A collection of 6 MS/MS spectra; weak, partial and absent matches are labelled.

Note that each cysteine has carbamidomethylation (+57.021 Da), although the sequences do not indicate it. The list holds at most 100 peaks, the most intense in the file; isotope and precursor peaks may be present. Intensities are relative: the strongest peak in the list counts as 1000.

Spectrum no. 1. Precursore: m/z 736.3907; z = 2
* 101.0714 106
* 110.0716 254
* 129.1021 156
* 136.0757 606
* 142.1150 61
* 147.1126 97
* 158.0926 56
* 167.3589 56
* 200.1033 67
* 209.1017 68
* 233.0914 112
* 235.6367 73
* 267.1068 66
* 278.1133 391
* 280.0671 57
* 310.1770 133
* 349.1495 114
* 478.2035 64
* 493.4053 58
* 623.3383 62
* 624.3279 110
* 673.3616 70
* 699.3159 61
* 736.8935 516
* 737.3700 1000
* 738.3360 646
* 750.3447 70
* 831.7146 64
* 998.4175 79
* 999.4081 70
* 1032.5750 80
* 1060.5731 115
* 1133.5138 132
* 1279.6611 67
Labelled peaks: none made
Peptide call: unidentified
Observed mass: 1470.767 Da

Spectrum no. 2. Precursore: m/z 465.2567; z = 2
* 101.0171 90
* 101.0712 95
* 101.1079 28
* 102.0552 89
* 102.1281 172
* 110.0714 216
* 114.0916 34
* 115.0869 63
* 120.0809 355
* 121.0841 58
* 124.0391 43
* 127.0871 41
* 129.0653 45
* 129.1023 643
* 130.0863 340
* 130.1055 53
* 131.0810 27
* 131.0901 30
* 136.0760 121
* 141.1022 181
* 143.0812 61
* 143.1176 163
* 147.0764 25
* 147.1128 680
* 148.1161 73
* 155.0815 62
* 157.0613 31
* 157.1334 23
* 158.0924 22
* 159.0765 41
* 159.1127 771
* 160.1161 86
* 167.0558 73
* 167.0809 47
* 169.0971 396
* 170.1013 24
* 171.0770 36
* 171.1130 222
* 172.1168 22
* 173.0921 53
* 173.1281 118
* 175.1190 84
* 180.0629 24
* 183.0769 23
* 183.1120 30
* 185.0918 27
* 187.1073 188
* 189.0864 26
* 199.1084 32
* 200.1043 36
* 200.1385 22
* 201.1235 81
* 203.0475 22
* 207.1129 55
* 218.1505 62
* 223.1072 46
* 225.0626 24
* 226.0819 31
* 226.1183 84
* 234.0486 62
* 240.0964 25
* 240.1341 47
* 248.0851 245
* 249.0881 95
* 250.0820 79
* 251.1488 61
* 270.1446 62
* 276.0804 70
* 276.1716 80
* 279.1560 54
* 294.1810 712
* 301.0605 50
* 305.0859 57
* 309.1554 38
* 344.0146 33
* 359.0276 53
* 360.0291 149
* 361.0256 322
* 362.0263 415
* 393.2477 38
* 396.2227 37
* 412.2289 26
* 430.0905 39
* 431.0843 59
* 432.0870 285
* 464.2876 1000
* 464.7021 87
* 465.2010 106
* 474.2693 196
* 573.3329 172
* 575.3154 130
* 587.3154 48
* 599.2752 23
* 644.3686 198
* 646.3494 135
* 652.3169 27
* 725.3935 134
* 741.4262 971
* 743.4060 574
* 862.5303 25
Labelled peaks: 175.1190 y1 +R, 276.1716 y2 +T, 474.2693 y4 +PT, 575.3154 y5 +T, 646.3494 y6 +A, 743.4060 y7 +P, 187.1073 b2 +SV, 158.0924 y1-17, 279.1560 y5-18^2+, 725.3935 y7-18, 169.0971 b2-18, 159.1127 a2, 270.1446 internal PAT, 160.1161 a2 13C, 170.1013 b2-18 13C
Peptide call: SVPATPTTR (prob. 85%); alternatively none of these (prob. 15%)
Elemental formula: C39H68N12O14; Calculated mass: 928.4978 Da; Precursor mass error: +1.1 ppm; Protein match: Dihydropyrimidinase-related protein 4 isoform X1 (dpysl4, A0A8M9Q8F2); Observed mass: 928.499 Da

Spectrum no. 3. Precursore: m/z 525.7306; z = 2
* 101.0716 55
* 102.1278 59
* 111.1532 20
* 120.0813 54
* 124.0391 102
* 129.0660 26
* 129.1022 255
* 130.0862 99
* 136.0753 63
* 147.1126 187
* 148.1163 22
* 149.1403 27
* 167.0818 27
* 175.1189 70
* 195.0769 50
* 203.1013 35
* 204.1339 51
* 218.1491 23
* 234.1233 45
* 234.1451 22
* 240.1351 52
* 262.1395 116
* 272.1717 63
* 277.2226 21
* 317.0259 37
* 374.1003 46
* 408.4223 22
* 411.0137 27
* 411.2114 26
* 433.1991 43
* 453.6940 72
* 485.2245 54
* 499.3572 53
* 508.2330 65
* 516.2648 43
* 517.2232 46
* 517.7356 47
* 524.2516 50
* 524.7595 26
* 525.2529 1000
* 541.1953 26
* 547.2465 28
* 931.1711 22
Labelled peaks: 147.1126 y1 +K, 204.1339 y2 +G, 433.1991 y4 +ND, 547.2465 y5 +N, 129.1022 y1-18, 130.0862 y1-17, 374.1003 b3-17, 101.0716 a1, 517.2232 p-17^2+, 148.1163 y1 13C
Peptide call: QM(ox)DLNNDGK (prob. 75%); alternatively none of these (prob. 25%)
Observed mass: 1049.447 Da

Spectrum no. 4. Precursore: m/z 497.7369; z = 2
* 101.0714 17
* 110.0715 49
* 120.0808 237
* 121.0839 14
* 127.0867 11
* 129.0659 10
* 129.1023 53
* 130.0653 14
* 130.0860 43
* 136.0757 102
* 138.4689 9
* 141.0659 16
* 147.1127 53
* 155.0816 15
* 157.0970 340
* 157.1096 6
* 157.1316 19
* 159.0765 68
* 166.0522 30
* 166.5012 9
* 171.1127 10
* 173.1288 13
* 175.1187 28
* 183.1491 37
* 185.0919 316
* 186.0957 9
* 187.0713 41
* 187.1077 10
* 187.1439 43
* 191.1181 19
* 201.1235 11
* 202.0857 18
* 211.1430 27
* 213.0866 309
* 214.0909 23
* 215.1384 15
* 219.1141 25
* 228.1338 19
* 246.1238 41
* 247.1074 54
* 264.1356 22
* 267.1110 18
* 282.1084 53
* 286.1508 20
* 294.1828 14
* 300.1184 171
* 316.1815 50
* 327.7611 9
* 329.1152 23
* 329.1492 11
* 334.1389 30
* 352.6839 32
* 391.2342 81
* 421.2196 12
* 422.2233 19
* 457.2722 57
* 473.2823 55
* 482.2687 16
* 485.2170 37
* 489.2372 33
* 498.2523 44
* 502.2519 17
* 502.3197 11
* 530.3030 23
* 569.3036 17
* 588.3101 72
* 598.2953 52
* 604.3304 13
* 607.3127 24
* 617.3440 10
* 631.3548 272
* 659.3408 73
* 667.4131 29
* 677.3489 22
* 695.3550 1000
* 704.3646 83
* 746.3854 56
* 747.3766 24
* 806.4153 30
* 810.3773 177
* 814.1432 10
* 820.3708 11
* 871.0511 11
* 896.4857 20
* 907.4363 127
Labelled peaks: none made
Peptide call: no confident match
Observed mass: 993.459 Da

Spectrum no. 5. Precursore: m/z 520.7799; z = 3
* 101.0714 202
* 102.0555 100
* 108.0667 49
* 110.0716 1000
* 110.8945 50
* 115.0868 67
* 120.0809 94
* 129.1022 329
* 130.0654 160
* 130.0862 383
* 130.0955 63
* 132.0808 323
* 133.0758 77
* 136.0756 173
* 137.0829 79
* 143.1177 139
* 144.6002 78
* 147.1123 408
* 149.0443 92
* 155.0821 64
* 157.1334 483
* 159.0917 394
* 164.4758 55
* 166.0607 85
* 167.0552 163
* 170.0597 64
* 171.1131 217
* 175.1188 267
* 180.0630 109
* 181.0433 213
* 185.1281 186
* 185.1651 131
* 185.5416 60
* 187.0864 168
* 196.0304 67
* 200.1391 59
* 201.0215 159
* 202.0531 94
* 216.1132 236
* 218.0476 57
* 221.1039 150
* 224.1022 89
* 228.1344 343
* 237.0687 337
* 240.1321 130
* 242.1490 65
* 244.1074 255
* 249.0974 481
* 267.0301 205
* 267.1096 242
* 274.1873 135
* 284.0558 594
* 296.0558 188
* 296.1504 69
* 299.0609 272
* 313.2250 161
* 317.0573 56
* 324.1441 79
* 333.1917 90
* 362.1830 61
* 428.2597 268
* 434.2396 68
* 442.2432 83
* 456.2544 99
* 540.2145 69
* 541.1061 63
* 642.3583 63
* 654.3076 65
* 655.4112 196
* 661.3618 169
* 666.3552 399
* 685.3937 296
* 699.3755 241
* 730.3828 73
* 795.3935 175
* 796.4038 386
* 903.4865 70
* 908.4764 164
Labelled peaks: none made
Peptide call: unassigned
Observed mass: 1559.318 Da

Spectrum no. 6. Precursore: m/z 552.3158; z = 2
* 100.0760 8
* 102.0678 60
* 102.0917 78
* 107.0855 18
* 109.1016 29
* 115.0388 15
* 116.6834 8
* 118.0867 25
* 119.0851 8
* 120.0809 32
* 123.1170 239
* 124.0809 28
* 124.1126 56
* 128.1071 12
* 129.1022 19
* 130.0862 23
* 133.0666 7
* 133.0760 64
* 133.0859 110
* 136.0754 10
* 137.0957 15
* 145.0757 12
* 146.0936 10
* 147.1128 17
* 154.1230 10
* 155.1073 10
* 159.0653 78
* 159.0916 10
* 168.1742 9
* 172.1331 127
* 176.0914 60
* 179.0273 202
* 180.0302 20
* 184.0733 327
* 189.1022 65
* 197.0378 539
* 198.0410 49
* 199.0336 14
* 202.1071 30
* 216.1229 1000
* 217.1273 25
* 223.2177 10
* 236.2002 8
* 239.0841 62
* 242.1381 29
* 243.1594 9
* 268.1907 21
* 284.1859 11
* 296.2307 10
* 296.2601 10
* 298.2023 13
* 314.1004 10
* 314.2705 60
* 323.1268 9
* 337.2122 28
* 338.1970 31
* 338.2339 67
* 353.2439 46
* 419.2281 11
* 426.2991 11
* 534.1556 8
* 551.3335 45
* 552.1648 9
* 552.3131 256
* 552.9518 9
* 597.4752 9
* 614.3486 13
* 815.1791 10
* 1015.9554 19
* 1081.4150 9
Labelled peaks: none made
Peptide call: no confident match
Observed mass: 1102.617 Da

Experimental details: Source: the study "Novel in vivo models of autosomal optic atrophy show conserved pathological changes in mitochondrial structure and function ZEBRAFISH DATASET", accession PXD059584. Derived from Danio rerio. Digestion: trypsin. Mass spectrometer used: Q Exactive. Multiply charged fragments may be listed at their singly charged m/z, since the data were charge-deconvoluted.